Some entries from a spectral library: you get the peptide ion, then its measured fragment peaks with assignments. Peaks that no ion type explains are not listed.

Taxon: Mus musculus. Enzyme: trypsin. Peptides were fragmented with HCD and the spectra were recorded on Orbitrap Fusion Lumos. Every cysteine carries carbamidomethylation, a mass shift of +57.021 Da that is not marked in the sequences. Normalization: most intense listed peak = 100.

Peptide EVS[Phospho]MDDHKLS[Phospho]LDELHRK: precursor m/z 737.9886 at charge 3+
(1092.623,62) y9-H3PO4
(979.534,73) y8-H3PO4
(797.425,63) y6
(794.912,84) y13-H3PO4++ isotope
(794.412,79) y13-H3PO4++
(682.399,88) y5
(679.891,88) y11-H3PO4++ isotope
(679.391,67) y11-H3PO4++
(587.283,50) y9-NH3++
(553.356,44) y4
(546.817,39) y9-H3PO4++
(440.273,85) y3
(303.214,36) y2
(298.141,40) b3-H3PO4
(201.123,100) a2
Assignment confidence: 99%